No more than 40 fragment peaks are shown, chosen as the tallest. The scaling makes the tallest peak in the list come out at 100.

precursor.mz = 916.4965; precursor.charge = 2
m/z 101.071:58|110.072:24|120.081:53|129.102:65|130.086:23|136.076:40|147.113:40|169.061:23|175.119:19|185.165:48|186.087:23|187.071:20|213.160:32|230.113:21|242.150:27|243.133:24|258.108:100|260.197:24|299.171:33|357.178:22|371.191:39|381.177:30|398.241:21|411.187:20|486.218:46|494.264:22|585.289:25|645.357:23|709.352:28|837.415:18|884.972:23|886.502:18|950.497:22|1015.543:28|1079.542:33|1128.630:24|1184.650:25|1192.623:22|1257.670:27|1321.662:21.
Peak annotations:
101.071  imm. Q
129.102  y1-H2O
130.086  y1-NH3
147.113  y1
185.165  a2
213.160  b2
299.171  internal LQG
371.191  internal ELQ
381.177  y3
398.241  b4
494.264  y4
645.357  y6-CH4SO
709.352  y6
837.415  y7
886.502  y8-CH4SO
950.497  y8
1015.543  y9-CH4SO
1079.542  y9
1128.630  y10-CH4SO
1192.623  y10
1257.670  y11-CH4SO
1321.662  y11
Match: VLQGLEIELQSQLSM(ox)K (0.99)
Modifications: oxidation on M15
Monoisotopic mass: 1830.9761 Da
Explained intensity: 55%
Cleavages seen: 11 of 15
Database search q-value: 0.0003
Organism: Homo sapiens

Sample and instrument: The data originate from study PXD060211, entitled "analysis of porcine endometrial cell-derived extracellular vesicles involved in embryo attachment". Taxonomy: Sus scrofa domesticus. Sample details: strain: primary endometrial cells; material: extracellular vesicles from cell culture medium; medium: DMEM without fetal bovine serum. Digestion was done with trypsin. The measurements were made on Q Exactive.